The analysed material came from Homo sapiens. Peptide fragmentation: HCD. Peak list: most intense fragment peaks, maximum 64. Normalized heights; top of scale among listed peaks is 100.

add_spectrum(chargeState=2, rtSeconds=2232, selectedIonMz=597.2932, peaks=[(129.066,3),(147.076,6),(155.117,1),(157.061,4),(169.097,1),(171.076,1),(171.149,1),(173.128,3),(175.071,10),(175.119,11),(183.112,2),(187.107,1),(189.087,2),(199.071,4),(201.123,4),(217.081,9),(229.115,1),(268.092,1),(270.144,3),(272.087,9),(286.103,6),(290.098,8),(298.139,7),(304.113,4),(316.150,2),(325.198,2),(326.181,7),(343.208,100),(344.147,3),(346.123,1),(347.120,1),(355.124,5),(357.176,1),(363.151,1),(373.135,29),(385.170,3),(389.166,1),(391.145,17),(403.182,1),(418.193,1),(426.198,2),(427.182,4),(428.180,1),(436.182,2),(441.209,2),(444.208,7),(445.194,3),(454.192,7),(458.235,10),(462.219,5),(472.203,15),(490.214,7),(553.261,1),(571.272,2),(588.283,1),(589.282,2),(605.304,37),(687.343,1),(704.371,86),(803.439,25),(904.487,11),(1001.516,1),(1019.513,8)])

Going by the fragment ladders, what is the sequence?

With a charge of 2+, the precursor at m/z 597.2932 amounts to 1192.572 Da as a neutral molecule.

y-ion ladder, read starting at the C-terminus, from H2O plus a proton (19.018):
y1 175.119: +156.101 = R
y3 343.208: +168.089 = maybe A + P; order not shown
y4 458.235: +115.027 = D
y5 605.304: +147.069 = F
y6 704.371: +99.067 = V
y7 803.439: +99.068 = V
y8 904.487: +101.048 = T
y9 1019.513: +115.026 = D
Taking the last y ion from MH+ leaves 174.07 = a mass that would fit S + S

b series, N-terminal residue first, counted from a proton (1.007):
b2 175.071: +174.064 = a mass that would fit S + S
b3 290.098: +115.027 = D
b4 391.145: +101.047 = T
b5 490.214: +99.069 = V
b6 589.282: +99.068 = V

Partial sequence: {174.064}DTVVFD{168.089}R.

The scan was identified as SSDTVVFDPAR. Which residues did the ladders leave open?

- SS: calculated 174.064, observed 174.064
- PA: calculated 168.090, observed 168.089
Peptide mass: 1192.572 Da (calculated).

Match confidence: confident, 99%
What each peak is: 175.12 [y1] | 343.21 [y3] | 458.24 [y4] | 605.30 [y5] | 704.37 [y6] | 803.44 [y7] | 904.49 [y8] | 1019.51 [y9] | 175.07 [b2] | 290.10 [b3] | 391.15 [b4] | 490.21 [b5] | 589.28 [b6] | 325.20 [y3-H2O] | 326.18 [y3-NH3] | 441.21 [y4-NH3] | 687.34 [y6-NH3] | 157.06 [b2-H2O] | 272.09 [b3-H2O] | 373.14 [b4-H2O] | 472.20 [b5-H2O] | 571.27 [b6-H2O] | 147.08 [a2] | 363.15 [a4] | 462.22 [a5] | 588.28 [precursor-H2O 2+] | 169.10 [int. PA] | 173.13 [int. TV-CO] | 183.11 [int. TV-H2O] | 189.09 [int. DT-CO] | 199.07 [int. DT-H2O] | 201.12 [int. TV] | 217.08 [int. DT] | 286.10 [int. SDT-H2O] | 298.14 [int. DTV-H2O] | 304.11 [int. SDT] | 316.15 [int. DTV] | 403.18 [int. SDTV]